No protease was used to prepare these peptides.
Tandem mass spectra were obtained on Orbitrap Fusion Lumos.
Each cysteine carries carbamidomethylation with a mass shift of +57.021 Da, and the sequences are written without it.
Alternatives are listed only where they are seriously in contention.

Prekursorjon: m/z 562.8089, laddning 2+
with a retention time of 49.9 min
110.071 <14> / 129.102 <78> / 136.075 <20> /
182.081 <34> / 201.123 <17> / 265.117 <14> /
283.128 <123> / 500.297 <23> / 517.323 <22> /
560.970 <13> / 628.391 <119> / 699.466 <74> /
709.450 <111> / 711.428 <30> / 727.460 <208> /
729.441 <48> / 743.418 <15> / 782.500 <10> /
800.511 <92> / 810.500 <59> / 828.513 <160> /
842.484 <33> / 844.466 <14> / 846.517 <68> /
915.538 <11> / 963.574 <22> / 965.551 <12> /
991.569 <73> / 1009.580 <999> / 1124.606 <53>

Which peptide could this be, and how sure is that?
DPRVFKVTY 99%

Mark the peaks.
136.08 = imm(Y) | 182.08 = y1 | 201.12 = internal-VT | 265.12 = y2-H2O | 283.13 = y2 | 500.30 = internal-PRVF | 628.39 = internal-PRVFK | 727.46 = internal-PRVFKV | 743.42 = b6 | 842.48 = b7 | 991.57 = y8-H2O | 1009.58 = y8 | 1124.61 = p

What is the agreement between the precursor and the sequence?
Compared with the calculated m/z (562.8086), the error amounts to +0.6 ppm.

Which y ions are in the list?
y1, y2 and y8.

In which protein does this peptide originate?
Intermembrane lipid transfer protein VPS13A (VPS13A, Q96RL7, Homo sapiens), residues 2504 to 2512.

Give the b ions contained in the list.
b6 and b7.